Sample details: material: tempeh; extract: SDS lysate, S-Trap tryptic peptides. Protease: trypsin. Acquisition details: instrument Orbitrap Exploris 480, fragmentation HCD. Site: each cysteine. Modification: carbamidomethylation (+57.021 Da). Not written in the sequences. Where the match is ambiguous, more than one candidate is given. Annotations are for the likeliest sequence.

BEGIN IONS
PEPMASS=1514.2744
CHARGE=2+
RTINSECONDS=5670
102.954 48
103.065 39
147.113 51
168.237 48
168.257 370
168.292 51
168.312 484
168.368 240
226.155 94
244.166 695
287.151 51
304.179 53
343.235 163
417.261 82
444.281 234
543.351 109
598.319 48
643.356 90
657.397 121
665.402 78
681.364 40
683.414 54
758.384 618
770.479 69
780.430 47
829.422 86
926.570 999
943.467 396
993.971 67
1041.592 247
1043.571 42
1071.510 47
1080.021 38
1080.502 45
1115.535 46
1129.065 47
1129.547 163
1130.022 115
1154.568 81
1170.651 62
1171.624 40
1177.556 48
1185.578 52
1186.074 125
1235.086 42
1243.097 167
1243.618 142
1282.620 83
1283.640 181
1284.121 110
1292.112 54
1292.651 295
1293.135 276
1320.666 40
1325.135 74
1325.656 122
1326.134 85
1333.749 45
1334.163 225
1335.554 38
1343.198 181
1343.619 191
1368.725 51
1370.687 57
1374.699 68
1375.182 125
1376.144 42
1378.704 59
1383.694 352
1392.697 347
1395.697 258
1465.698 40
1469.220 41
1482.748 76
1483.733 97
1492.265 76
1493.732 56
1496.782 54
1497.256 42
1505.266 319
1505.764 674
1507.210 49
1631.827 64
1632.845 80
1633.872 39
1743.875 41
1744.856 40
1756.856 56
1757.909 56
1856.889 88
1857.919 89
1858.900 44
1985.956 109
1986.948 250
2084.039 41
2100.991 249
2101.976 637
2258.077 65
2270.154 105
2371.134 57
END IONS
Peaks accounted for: no ion series assigned
Proposed peptides: unknown
Precursor neutral mass: 3026.534 Da